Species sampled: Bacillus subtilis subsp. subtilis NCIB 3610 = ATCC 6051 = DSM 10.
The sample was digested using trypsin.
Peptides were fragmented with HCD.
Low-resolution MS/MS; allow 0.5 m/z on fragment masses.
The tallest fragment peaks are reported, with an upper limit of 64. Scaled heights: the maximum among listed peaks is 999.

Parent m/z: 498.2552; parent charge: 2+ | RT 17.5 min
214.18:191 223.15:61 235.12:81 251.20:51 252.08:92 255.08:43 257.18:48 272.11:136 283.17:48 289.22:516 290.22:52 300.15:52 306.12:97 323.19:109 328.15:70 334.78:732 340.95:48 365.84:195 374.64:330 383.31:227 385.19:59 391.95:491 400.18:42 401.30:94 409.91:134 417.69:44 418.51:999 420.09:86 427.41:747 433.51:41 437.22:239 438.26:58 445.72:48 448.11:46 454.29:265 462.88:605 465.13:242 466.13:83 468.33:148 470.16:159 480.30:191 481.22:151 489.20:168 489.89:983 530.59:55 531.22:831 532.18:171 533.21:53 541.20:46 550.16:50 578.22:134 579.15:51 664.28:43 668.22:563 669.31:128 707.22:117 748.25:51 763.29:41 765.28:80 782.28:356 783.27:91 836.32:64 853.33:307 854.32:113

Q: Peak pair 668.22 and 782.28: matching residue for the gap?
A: The interval measures 114.06 and matches asparagine (N), residue mass 114.04.

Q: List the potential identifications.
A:
1) AAANHIENR | secure, 99%

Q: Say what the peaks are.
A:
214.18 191 b3
223.15 61 unknown
235.12 81 unknown
251.20 51 unknown
252.08 92 unknown
255.08 43 unknown
257.18 48 unknown
272.11 136 y2-17
283.17 48 unknown
289.22 516 y2
290.22 52 unknown
300.15 52 a4
306.12 97 unknown
323.19 109 unknown
328.15 70 b4
334.78 732 y5(2+)
340.95 48 unknown
365.84 195 unknown
374.64 330 unknown
383.31 227 unknown
385.19 59 unknown
391.95 491 y6(2+)
400.18 42 y3-18
401.30 94 unknown
409.91 134 unknown
417.69 44 unknown
418.51 999 unknown
420.09 86 unknown
427.41 747 y7(2+)
433.51 41 unknown
437.22 239 unknown
438.26 58 unknown
445.72 48 unknown
448.11 46 b5-17
454.29 265 unknown
462.88 605 y8(2+)
465.13 242 b5
466.13 83 b5 isotope
468.33 148 unknown
470.16 159 unknown
480.30 191 unknown
481.22 151 unknown
489.20 168 precursor-18(2+)
489.89 983 unknown
530.59 55 unknown
531.22 831 y4
532.18 171 y4 isotope
533.21 53 unknown
541.20 46 unknown
550.16 50 unknown
578.22 134 b6
579.15 51 b6 isotope
664.28 43 unknown
668.22 563 y5
669.31 128 y5 isotope
707.22 117 b7
748.25 51 unknown
763.29 41 unknown
765.28 80 y6-17
782.28 356 y6
783.27 91 y6 isotope
836.32 64 y7-17
853.33 307 y7
854.32 113 y7 isotope

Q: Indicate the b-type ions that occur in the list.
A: b3, b4, b5, b6 and b7.